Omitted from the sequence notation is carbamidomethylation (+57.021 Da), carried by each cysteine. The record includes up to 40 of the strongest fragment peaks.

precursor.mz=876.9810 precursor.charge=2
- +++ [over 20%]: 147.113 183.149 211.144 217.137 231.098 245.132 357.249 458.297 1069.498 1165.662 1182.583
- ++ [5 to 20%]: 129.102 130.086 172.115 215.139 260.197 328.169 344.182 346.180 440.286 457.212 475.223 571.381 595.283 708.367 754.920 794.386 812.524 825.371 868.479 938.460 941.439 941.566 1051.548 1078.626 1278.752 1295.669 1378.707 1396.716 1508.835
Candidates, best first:
1. MITELSHEQIITPIK, probability 0.99
Explained intensity: 91%; Bond coverage: 13 of 14
Peak annotations: [(147.113, "y1 +K"), (260.197, "y2 +I"), (357.249, "y3 +P"), (458.297, "y4 +T"), (571.381, "y5 +I"), (812.524, "y7 +QI"), (941.566, "y8 +E"), (1078.626, "y9 +H"), (1165.662, "y10 +S"), (1278.752, "y11 +L"), (1508.835, "y13 +TE"), (754.920, "y13^2+"), (245.132, "b2 +MI"), (346.180, "b3 +T"), (475.223, "b4 +E"), (941.439, "b8"), (1069.498, "b9 +Q"), (1182.583, "b10 +I"), (1295.669, "b11 +I"), (1396.716, "b12 +T"), (129.102, "y1-18"), (130.086, "y1-17"), (440.286, "y4-18"), (328.169, "b3-18"), (457.212, "b4-18"), (794.386, "b7-18"), (1378.707, "b12-18"), (217.137, "a2"), (183.149, "PI-28 internal"), (211.144, "PI internal"), (215.139, "IT internal"), (231.098, "TE internal"), (344.182, "ITE internal")]

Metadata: Source organism: Aliivibrio salmonicida LFI1238. Recorded for this sample: strain: LFI1238; medium: minimal medium with 1% beta-chitin as sole carbon source; time: mid-exponential phase. Proteolysis: trypsin. The peptide ions were fragmented by HCD; the mass spectrometer was Q Exactive.